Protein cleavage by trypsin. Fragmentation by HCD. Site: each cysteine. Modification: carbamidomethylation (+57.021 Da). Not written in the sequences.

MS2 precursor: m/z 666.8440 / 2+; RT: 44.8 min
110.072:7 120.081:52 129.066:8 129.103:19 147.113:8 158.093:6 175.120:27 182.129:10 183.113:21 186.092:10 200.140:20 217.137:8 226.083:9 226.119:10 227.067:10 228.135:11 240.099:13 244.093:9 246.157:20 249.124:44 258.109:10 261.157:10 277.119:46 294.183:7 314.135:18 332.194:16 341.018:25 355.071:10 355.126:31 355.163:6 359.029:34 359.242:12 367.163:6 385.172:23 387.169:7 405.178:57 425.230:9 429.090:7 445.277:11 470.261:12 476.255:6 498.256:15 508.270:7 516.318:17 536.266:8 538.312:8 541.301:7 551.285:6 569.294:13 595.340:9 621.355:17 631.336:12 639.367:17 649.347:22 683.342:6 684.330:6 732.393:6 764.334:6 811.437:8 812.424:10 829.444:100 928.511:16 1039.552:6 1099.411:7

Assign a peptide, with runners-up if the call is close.
FQ[+0.9840]QVPTDALANK (0.99)

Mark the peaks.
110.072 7 unknown
120.081 52 immonium F
129.066 8 unknown
129.103 19 y1-H2O
147.113 8 y1
158.093 6 unknown
175.120 27 unknown
182.129 10 unknown
183.113 21 unknown
186.092 10 unknown
200.140 20 internal QV-CO
217.137 8 unknown
226.083 9 unknown
226.119 10 unknown
227.067 10 unknown
228.135 11 internal QV
240.099 13 unknown
244.093 9 unknown
246.157 20 unknown
249.124 44 a2
258.109 10 internal Q[+0.9840]Q
261.157 10 y2
277.119 46 b2
294.183 7 unknown
314.135 18 internal PTD
332.194 16 y3
341.018 25 unknown
355.071 10 unknown
355.126 31 unknown
355.163 6 unknown
359.029 34 unknown
359.242 12 unknown
367.163 6 unknown
385.172 23 internal PTDA
387.169 7 b3-H2O
405.178 57 b3
425.230 9 unknown
429.090 7 unknown
445.277 11 y4
470.261 12 unknown
476.255 6 unknown
498.256 15 internal PTDAL
508.270 7 unknown
516.318 17 y5
536.266 8 unknown
538.312 8 unknown
541.301 7 unknown
551.285 6 unknown
569.294 13 internal PTDALA
595.340 9 unknown
621.355 17 unknown
631.336 12 unknown
639.367 17 unknown
649.347 22 unknown
683.342 6 unknown
684.330 6 unknown
732.393 6 y7
764.334 6 unknown
811.437 8 y8-H2O
812.424 10 y8-NH3
829.444 100 y8
928.511 16 y9
1039.552 6 y10-NH3
1099.411 7 unknown

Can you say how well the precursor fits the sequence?
Error +1.0 ppm vs. calculated m/z 666.8433.